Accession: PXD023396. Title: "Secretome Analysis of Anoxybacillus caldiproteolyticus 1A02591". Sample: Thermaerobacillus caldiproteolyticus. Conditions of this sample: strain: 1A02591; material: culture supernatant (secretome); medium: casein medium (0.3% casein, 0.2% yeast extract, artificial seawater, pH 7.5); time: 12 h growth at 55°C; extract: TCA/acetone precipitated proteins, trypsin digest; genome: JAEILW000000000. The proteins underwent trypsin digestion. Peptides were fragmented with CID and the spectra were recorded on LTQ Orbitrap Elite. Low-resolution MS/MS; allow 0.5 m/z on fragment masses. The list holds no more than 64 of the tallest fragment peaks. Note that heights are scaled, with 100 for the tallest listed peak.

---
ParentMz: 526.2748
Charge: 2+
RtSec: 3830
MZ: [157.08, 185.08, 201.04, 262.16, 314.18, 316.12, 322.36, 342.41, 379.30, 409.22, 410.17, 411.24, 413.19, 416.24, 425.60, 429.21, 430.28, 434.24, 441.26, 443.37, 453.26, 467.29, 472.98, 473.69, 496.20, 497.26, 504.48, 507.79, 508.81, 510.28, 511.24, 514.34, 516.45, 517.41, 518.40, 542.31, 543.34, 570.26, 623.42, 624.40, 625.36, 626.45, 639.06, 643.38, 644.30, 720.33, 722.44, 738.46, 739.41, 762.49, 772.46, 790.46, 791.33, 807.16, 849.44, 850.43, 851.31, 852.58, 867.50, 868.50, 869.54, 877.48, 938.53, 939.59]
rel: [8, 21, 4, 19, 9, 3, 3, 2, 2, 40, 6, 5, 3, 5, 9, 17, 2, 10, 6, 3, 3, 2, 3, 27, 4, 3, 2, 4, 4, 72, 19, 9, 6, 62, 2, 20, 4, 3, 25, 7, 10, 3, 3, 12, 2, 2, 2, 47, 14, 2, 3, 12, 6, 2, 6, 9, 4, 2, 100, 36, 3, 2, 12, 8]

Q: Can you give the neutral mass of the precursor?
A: 1050.535 Da, calculated as (m/z − 1.00728) × 2.

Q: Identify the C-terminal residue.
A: Residue: arginine (R).

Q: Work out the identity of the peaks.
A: {"a2 or y1-H2O": 157.08, "b2": 185.08, "y2": 262.16, "b3": 314.18, "y3": 409.22, "y3 isotope": 410.17, "b4": 429.21, "b4 isotope": 430.28, "y7++": 434.24, "y4": 510.28, "y4 isotope": 511.24, "a5": 514.34, "precursor-H2O++": 517.41, "b5": 542.31, "b5 isotope": 543.34, "y5": 623.42, "y5 isotope": 624.40, "b6-H2O": 625.36, "b6-H2O isotope": 626.45, "b6": 643.38, "b6 isotope": 644.30, "y6-H2O": 720.33, "y6": 738.46, "y6 isotope": 739.41, "b7-H2O": 772.46, "b7": 790.46, "b7 isotope": 791.33, "y7-NH3": 850.43, "y7-NH3 isotope": 851.31, "y7": 867.50, "y7 isotope": 868.50, "b8": 877.48, "y8": 938.53, "y8 isotope": 939.59}

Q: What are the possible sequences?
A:
* LAEDLTFSR, probability 0.99

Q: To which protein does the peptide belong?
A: Putative oxidoreductase (HNR31_002723, A0A7V9Z8E4), residues 6 to 14.